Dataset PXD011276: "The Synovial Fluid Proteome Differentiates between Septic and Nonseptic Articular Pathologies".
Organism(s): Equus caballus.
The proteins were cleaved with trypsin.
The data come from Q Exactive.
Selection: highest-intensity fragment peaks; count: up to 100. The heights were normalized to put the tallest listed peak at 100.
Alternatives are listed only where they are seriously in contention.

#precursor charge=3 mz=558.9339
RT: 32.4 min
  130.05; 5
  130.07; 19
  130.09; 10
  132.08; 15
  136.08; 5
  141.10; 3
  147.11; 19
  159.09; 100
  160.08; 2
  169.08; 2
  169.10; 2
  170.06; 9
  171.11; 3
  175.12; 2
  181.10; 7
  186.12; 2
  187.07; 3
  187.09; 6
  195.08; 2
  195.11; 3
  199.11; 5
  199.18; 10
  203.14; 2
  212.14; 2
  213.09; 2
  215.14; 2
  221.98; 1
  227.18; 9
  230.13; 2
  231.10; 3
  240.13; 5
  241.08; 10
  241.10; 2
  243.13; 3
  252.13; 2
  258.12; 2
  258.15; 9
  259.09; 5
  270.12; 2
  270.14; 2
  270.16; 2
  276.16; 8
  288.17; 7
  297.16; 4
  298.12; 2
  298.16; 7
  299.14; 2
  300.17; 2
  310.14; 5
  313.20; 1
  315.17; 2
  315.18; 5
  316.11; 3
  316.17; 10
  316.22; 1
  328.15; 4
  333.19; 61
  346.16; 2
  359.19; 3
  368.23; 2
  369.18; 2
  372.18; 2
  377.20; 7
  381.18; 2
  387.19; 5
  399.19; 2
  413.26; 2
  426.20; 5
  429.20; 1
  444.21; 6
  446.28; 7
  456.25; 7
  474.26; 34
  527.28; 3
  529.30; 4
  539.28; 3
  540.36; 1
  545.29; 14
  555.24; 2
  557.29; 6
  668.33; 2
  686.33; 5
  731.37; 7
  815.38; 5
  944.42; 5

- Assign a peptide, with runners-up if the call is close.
  KGEELEEEWAPTEK
Confidence in the match: 99%

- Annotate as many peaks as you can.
    147.11 y1
  276.16 y2
  377.20 y3
  474.26 y4
  545.29 y5
  731.37 y6
  186.12 b2
  315.17 b3
  444.21 b4
  557.29 b5
  686.33 b6
  815.38 b7
  944.42 b8
  130.09 y1-NH3
  258.15 y2-H2O
  359.19 y3-H2O
  456.25 y4-H2O
  527.28 y5-H2O
  169.10 b2-NH3
  297.16 b3-H2O
  426.20 b4-H2O
  539.28 b5-H2O
  270.14 b5-H2O^2+
  668.33 b6-H2O
  399.19 b7-H2O^2+
  529.30 a5
  171.11 int(PT-CO)
  181.10 int(PT-H2O)
  187.07 int(GE)
  199.11 int(PT)
  213.09 int(TE-H2O)
  215.14 int(EL-CO)
  230.13 int(WA-CO)
  231.10 int(TE)
  241.08 int(EE-H2O)
  243.13 int(EL)
  258.12 int(WA)
  259.09 int(EE)
  310.14 int(PTE-H2O)
  316.11 int(GEE)
  328.15 int(PTE)
  372.18 int(EEL)
  429.20 int(GEEL)
  159.09 immonium W

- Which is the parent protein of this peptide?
  Adipocyte enhancer-binding protein 1 (AEBP1, F7C2Y5), residues 375 to 388.

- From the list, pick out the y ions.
  y1, y2, y3, y4, y5 and y6.

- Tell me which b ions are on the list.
  b2, b3, b4, b5, b6, b7 and b8.

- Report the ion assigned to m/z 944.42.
  Ion b8 is the peak at m/z 944.42: the first 8 residues (KGEELEEE), charge 1+.